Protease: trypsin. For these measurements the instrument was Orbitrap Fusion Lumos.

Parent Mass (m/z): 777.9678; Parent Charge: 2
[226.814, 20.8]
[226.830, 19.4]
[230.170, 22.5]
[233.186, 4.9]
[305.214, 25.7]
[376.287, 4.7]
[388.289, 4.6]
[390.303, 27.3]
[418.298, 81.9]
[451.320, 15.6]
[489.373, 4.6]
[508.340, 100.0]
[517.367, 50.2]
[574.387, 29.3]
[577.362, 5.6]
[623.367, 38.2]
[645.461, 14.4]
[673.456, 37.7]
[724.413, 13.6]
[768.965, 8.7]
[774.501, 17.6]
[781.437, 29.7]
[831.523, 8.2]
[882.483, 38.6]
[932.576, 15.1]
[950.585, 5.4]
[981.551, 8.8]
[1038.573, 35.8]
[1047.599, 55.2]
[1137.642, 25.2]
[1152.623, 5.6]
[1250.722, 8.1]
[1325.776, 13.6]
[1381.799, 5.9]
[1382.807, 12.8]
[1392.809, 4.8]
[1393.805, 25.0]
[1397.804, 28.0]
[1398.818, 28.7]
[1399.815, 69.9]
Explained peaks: 451.320 y1 +K(+304.21), 508.340 y2 +G, 623.367 y3 +N(+0.98), 724.413 y4 +T, 781.437 y5 +G, 882.483 y6 +T, 981.551 y7 +V, 1038.573 y8 +G, 1137.642 y9 +V, 418.298 b1 +(+304.21)-L, 517.367 b2 +V, 574.387 b3 +G, 673.456 b4 +V, 774.501 b5 +T, 831.523 b6 +G, 932.576 b7 +T, 1047.599 b8 +N(+0.98), 390.303 a1, 489.373 a2, 645.461 a4, 768.965 precursor-H2O 2+, 305.214 intact tag
Likeliest peptide: (+304.21)-LVGVTGTN(+0.98)GK(+304.21)
Conf.: secure, 99%
Other possibilities: -
Elemental formula: C56[13C]14H121N13[15N]4O21
Mass error: -4.1 ppm
Matched intensity: 70%
Neutral mass: 1553.921 Da
Residues whose order the peaks leave open: none